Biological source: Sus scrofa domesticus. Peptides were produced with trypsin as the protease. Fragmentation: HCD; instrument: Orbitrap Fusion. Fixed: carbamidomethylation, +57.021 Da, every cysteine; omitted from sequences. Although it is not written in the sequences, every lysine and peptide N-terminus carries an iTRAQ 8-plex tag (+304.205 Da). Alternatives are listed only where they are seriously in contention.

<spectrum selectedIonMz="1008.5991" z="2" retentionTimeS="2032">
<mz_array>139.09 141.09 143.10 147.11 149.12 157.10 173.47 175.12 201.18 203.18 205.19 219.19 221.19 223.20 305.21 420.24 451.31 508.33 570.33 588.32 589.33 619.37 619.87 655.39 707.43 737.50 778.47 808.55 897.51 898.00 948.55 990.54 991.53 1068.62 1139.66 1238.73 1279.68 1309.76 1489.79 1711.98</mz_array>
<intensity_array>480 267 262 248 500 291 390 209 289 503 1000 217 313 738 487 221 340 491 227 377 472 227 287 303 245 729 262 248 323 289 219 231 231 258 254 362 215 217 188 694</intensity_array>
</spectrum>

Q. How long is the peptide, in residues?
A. A total of 11 residues.

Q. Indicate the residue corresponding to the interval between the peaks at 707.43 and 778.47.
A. The separation is 71.04, consistent with alanine (A) at residue mass 71.04.

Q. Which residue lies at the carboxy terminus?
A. That is lysine (K).

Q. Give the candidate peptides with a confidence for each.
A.
1) KAMEAVAAQGK (0.99)

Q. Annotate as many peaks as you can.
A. 737.50 (b1) | 508.33 (y2) | 1238.73 (b6) | 451.31 (y1) | 655.39 (b7^2) | 619.87 (b6^2) | 778.47 (y5) | 1068.62 (b4) | 1139.66 (b5) | 808.55 (b2) | 707.43 (y4) | 570.33 (b5^2) | 619.37 (y3-17) | 1309.76 (b7) | 1279.68 (y10)

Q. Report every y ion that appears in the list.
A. y1, y2, y4, y5 and y10.